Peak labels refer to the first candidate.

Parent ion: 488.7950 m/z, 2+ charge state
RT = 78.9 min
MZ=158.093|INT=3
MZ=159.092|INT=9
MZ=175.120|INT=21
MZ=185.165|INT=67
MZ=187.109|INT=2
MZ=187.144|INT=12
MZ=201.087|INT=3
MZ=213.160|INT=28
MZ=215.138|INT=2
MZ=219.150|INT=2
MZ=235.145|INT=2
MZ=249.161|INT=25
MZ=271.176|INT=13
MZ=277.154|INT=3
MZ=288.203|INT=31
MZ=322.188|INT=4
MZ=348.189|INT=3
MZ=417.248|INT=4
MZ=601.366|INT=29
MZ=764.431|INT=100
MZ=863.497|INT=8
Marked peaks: 764.431 (y6); 185.165 (a2); 288.203 (y2); 601.366 (y5); 213.160 (b2); 249.161 (internal YI-CO); 175.120 (y1); 271.176 (y2-NH3); 863.497 (y7); 417.248 (y3); 277.154 (internal YI); 201.087 (internal AE); 158.093 (y1-NH3); 348.189 (internal YIA)
Peptide: LVYIAELR, probability 0.99
Chemical formula: C46H77N11O12 | Monoisotopic mass: 975.5753 Da | Matched intensity: 91% | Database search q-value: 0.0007 | From protein: Ion transport domain-containing protein (THAPSDRAFT_23036, B8C5D9)

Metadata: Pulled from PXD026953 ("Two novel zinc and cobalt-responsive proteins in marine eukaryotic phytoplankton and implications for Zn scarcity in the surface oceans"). Sample conditions: organism: Thalassiosira pseudonana; strain: CCMP1335; material: whole cells; treatment: cobalt added (no zinc); time: log phase; medium: EDTA-buffered trace metal seawater medium. Peptides were generated by digestion with trypsin. The data come from Q Exactive.